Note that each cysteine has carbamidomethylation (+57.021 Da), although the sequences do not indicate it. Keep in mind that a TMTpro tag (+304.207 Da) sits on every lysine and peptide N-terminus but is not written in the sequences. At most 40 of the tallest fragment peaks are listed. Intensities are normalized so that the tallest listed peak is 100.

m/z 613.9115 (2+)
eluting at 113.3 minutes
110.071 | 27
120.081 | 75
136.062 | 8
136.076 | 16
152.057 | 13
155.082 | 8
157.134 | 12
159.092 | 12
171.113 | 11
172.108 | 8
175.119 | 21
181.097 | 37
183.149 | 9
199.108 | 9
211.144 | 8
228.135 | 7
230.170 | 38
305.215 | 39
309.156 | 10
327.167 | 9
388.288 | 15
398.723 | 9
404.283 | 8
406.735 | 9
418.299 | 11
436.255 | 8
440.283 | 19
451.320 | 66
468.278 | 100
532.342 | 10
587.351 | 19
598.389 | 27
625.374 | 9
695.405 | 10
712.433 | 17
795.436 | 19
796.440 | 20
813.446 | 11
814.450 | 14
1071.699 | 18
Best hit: TPIPLLLR, 60%; alternatively another sequence or form, 40%
Measured neutral mass: 1225.808 Da
Matched peaks: 175.12 -> y1, 598.39 -> b3-H2O, 305.22 -> tag ion

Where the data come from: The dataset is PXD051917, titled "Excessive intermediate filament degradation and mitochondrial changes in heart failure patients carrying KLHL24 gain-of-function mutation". Source organism: Homo sapiens. Peptides were generated by digestion with trypsin. The instrument was Orbitrap Exploris 480, and the fragmentation method was HCD.